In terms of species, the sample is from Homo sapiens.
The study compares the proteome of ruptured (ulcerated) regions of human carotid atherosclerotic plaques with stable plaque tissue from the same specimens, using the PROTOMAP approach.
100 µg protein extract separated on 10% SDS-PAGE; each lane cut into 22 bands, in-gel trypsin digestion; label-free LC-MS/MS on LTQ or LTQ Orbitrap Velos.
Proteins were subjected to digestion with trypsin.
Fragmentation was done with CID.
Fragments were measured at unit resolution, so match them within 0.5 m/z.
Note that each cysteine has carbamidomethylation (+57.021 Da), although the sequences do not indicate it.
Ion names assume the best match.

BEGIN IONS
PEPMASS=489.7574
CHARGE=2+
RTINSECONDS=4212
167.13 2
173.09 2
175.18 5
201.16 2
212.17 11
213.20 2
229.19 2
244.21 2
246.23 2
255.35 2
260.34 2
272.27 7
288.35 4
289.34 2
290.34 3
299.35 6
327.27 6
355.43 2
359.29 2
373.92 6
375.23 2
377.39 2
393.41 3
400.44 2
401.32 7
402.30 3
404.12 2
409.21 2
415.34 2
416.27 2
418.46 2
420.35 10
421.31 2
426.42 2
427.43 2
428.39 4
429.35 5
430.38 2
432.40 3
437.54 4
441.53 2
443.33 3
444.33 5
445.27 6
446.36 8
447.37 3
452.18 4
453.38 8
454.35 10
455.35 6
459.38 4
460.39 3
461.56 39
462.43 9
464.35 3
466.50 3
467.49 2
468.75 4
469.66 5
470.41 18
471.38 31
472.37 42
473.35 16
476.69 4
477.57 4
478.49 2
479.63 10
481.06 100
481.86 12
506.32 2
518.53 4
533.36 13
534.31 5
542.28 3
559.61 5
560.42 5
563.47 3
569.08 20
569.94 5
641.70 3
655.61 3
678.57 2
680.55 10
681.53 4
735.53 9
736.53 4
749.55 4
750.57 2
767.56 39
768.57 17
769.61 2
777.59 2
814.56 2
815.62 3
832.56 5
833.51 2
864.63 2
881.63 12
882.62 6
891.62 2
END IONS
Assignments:
- 260.34: y2 +LK
- 420.35: y3 +C
- 533.36: y4 +I
- 680.55: y5 +F
- 767.56: y6 +S
- 881.63: y7 +N
- 212.17: b2 +PN
- 299.35: b3 +S
- 446.36: b4 +F
- 832.56: b7 +ICL
- 749.55: y6-H2O
- 428.39: b4-H2O
- 429.35: b4-NH3
- 814.56: b7-H2O
- 481.06: parent-H2O 2+
- 421.31: y3 isotope
- 430.38: b4-NH3 isotope
- 447.37: b4 isotope
- 534.31: y4 isotope
- 681.53: y5 isotope
- 768.57: y6 isotope
- 833.51: b7 isotope
- 882.62: y7 isotope
Putative peptide: PNSFICLK, high
Molecular formula: C44H71N11O12S
Calculated mass: 977.5004 Da
Precursor error: -0.2 ppm
Matched intensity: 39%
Cleavages seen: 7 of 7
Source protein: Mimecan (OGN, P20774)
Organism: Homo sapiens
Termini: one end was not made by the enzyme
Residues whose order the peaks leave open: none